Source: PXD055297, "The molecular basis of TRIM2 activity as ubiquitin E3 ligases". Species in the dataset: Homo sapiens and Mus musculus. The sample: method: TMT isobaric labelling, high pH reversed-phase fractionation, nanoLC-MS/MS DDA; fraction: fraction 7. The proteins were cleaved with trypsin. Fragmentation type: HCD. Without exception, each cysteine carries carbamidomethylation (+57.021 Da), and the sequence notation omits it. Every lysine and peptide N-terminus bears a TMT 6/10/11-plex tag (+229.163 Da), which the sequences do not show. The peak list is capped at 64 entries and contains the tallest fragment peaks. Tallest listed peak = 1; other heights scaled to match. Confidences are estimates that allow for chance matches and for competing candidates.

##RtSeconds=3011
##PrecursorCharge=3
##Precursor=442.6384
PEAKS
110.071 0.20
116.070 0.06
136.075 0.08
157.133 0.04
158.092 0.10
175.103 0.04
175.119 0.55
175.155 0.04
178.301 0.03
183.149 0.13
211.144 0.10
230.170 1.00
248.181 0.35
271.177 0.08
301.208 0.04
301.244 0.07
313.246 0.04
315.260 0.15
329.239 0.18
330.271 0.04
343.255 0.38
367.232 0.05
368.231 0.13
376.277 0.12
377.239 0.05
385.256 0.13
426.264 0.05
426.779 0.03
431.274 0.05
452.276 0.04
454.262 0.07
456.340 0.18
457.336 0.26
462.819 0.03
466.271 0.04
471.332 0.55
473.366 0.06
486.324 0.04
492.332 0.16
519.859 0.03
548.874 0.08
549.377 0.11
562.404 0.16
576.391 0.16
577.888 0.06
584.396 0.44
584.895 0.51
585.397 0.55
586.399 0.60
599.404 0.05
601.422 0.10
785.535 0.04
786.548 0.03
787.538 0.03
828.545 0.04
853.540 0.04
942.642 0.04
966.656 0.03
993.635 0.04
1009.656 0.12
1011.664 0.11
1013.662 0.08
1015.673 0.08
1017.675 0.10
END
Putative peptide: LLQKPLR
Confidence: very high
Runners-up: none
Chemical formula: C56[13C]8H114N14[15N]2O13
Matched intensity: 43%
Backbone bonds with an ion: 6 of 6
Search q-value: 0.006
Precursor neutral mass: 1324.893 Da
Labelled peaks:
* 158.09 = y1-NH3
* 175.12 = y1
* 230.17 = tag ion
* 271.18 = y2-NH3
* 315.26 = a1
* 343.26 = b1
* 368.23 = y3-NH3
* 385.26 = y3
* 456.34 = b2
* 462.82 = b4-NH3++
* 471.33 = b4++
* 492.33 = y6++
* 519.86 = b5++
* 584.40 = b3
* 599.40 = LQK internal
* 853.54 = y5-NH3